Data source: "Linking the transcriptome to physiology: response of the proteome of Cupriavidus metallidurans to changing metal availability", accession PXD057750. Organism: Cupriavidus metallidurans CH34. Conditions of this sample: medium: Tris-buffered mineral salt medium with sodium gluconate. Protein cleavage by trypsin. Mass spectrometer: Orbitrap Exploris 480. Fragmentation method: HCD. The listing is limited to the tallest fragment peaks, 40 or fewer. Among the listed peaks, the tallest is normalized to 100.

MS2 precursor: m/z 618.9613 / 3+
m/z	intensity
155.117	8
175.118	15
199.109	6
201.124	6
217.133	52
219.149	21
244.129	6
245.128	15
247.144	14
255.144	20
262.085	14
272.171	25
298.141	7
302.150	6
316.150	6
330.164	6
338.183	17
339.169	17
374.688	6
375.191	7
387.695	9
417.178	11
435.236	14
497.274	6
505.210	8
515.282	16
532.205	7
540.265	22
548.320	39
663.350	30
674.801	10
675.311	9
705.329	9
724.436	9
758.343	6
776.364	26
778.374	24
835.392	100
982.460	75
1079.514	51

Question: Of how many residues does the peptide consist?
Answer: Residue count: 16.

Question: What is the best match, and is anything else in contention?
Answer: TC[Carbamidomethyl]KDSLAPFGDDLYPR, 0.99

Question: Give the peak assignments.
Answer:
  175.118 y1
  201.124 internal-SL
  217.133 internal-PF-CO
  244.129 internal-KD
  245.128 internal-PF
  255.144 y2-NH3
  262.085 b2
  272.171 y2
  298.141 internal-DSL-H2O
  302.150 internal-PFG
  316.150 internal-DSL
  417.178 internal-PFGD
  435.236 y3
  505.210 b4
  532.205 internal-PFGDD
  540.265 y9²⁺
  548.320 y4
  663.350 y5
  705.329 b6
  758.343 b7-H2O
  776.364 b7
  778.374 y6
  835.392 y7
  982.460 y8
  1079.514 y9

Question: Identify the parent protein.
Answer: Oxygen-dependent coproporphyrinogen-III oxidase (hemF, Q1LQA7), residues 150 to 165.

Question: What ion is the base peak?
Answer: The peak at m/z 835.392 belongs to y7, i.e. the last 7 residues (GDDLYPR), charge 1+.

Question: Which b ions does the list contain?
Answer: b2, b4, b6 and b7.

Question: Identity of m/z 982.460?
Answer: m/z 982.460 is assigned as y8, that is, the last 8 residues (FGDDLYPR), charge 1+.